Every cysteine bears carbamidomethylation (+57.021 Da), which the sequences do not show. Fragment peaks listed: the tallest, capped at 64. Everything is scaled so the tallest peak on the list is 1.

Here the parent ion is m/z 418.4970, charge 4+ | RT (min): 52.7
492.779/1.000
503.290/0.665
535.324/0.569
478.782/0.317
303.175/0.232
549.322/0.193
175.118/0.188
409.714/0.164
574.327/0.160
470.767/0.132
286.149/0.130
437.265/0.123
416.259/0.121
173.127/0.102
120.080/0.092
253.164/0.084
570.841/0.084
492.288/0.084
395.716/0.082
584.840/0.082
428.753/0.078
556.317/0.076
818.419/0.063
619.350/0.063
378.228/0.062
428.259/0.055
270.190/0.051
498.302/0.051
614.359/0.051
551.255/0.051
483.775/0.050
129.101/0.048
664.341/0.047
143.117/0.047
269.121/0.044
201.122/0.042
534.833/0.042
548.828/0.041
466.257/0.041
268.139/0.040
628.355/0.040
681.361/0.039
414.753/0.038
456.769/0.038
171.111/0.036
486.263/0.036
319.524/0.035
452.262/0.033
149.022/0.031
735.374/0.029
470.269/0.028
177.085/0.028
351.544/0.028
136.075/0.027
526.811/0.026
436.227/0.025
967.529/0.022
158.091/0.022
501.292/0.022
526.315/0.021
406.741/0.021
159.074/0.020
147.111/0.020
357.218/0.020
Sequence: LRVQ[Deamidated]TRTQIASLQR
Posterior probability: 0.95
Modified residues: deamidation on Q4 | Chemical formula: C70H127N25O22 | Calculated mass: 1669.9588 Da | Precursor error: +0.1 ppm | Share of listed intensity explained: 56% | Bonds covered: 10 of 13 | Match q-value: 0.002 | Order not shown by the fragments: L1-R2, V3-Q4, T5-R6
Interpreted peaks:
492.779	b8++
503.290	y4+
303.175	y2+
549.322	b9++
175.118	y1+
574.327	y5+
286.149	y2-NH3+
416.259	y3+
173.127	internal-SL-CO
253.164	b2-NH3+
584.840	b10++
428.753	b7++
556.317	y5-H2O+
619.350	b11-H2O++
378.228	b6++
270.190	b2+
498.302	b4+
483.775	b8-H2O++
201.122	internal-SL
628.355	b11++
486.263	y4-NH3+
967.529	b8-NH3+
158.091	y1-NH3+
159.074	internal-AS

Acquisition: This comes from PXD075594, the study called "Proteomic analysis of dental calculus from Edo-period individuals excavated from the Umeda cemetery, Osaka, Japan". Recorded for this sample: organism: Homo sapiens; material: dental calculus (archaeological). The digesting enzyme was trypsin. These are HCD spectra acquired on Q Exactive Plus.